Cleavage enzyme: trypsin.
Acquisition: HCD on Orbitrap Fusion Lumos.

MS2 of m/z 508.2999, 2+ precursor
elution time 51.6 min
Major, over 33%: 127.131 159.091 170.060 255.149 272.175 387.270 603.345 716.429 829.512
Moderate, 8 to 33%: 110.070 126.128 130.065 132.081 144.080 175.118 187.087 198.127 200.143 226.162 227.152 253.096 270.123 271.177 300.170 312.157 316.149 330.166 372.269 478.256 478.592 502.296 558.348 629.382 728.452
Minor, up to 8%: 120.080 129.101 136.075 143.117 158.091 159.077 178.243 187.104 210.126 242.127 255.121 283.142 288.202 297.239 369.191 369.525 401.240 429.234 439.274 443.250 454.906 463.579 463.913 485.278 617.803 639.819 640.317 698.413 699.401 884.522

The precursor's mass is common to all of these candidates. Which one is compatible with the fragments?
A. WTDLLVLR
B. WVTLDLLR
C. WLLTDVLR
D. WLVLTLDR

Selected: C, WLLTDVLR. How many b and y ions match? 4 for A, 3 for B, 8 for C and 4 for D.

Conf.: firm
Assigned peaks:
y1-NH3	158.091
immonium W	159.091
y1	175.118
y2-NH3	271.177
a2	272.175
y2	288.202
b2	300.170
int(LTD-H2O)	312.157
int(TDV)	316.149
int(LTD)	330.166
y3	387.270
int(LTDV)	429.234
int(LLTD)	443.250
y4	502.296
y5	603.345
y6-H2O	698.413
y6-NH3	699.401
y6	716.429
y7	829.512